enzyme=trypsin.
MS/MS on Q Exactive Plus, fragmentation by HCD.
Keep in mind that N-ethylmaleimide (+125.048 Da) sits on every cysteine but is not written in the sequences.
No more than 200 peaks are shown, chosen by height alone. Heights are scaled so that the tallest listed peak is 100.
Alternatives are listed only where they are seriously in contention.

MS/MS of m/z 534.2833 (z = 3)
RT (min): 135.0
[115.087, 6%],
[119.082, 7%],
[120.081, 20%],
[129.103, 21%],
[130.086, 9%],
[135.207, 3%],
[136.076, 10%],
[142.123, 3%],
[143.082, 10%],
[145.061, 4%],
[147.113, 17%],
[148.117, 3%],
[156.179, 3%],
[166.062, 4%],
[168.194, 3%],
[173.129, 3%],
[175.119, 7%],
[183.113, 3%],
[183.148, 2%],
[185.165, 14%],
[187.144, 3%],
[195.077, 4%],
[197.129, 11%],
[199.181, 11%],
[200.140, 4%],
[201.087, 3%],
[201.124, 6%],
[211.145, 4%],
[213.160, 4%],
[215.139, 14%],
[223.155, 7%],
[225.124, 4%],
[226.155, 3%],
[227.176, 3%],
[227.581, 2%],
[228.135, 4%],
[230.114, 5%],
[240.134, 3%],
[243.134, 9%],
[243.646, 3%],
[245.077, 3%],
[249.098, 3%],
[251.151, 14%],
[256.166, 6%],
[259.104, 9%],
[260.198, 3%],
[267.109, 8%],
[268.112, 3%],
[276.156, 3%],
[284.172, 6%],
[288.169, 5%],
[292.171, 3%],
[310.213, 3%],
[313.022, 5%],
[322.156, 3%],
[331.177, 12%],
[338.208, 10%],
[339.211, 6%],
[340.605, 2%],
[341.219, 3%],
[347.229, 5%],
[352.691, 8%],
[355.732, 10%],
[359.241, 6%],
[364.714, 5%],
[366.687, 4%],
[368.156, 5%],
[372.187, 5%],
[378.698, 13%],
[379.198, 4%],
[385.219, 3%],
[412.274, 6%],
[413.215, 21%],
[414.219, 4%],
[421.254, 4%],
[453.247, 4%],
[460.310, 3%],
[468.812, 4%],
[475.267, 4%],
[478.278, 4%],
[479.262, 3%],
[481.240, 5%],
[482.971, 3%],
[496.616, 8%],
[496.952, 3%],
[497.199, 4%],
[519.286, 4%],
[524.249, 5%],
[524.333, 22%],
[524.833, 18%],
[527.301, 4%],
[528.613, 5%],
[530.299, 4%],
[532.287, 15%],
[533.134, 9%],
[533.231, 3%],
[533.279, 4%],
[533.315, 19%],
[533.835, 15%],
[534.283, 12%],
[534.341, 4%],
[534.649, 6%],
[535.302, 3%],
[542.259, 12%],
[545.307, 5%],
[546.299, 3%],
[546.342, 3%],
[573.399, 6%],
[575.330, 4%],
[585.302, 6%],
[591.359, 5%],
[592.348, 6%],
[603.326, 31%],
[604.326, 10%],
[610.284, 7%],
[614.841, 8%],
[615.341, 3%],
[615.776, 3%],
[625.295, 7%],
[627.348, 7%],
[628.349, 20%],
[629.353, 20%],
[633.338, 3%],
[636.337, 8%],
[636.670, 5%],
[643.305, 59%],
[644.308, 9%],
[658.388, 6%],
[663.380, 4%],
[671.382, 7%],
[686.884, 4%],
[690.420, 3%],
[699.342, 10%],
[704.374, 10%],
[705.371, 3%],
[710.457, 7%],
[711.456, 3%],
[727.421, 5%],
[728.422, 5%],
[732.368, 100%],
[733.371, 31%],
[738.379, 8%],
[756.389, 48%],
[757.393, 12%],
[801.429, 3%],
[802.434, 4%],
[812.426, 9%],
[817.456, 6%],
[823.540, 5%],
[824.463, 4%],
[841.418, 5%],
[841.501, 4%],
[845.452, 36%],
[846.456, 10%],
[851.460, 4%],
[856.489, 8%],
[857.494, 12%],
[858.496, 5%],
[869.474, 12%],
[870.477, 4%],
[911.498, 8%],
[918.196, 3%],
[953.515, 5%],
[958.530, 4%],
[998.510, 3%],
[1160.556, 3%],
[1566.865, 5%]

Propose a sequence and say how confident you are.
DRLFAEILTEHEK
Chance of being right: 0.99

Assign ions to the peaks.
{"147.11": "y1", "276.16": "y2", "413.22": "y3", "542.26": "y4", "643.31": "y5", "322.16": "y5 2+", "756.39": "y6", "378.70": "y6 2+", "869.47": "y7", "998.51": "y8", "385.22": "b3", "532.29": "b4", "603.33": "b5", "732.37": "b6", "366.69": "b6 2+", "845.45": "b7", "958.53": "b8", "530.30": "b9 2+", "129.10": "y1-H2O", "130.09": "y1-NH3", "524.25": "y4-H2O", "625.30": "y5-H2O", "738.38": "y6-H2O", "851.46": "y7-H2O", "575.33": "a5", "704.37": "a6", "817.46": "a7", "528.61": "precursor-NH3 3+", "534.28": "precursor 3+", "187.14": "internal-LT-CO", "197.13": "internal-LT-H2O", "199.18": "internal-IL-CO", "201.09": "internal-AE", "215.14": "internal-LT", "225.12": "internal-EI-H2O", "227.18": "internal-IL", "243.13": "internal-EI", "249.10": "internal-EH-H2O", "267.11": "internal-EH", "368.16": "internal-TEH", "481.24": "internal-LTEH", "497.20": "internal-TEHE", "120.08": "Imm-F", "148.12": "y1 isotope", "268.11": "internal-EH isotope", "379.20": "y6 2+ isotope", "414.22": "y3 isotope", "604.33": "b5 isotope", "644.31": "y5 isotope", "733.37": "b6 isotope", "757.39": "y6 isotope", "846.46": "b7 isotope", "870.48": "y7 isotope"}
Probably co-isolated: TQPKEEDELISAHIADAIR, 4+, precursor 534.78. Ions: y1 175.12, b2 230.11, y3 359.24, y5 545.31, y6 658.39, y9 953.52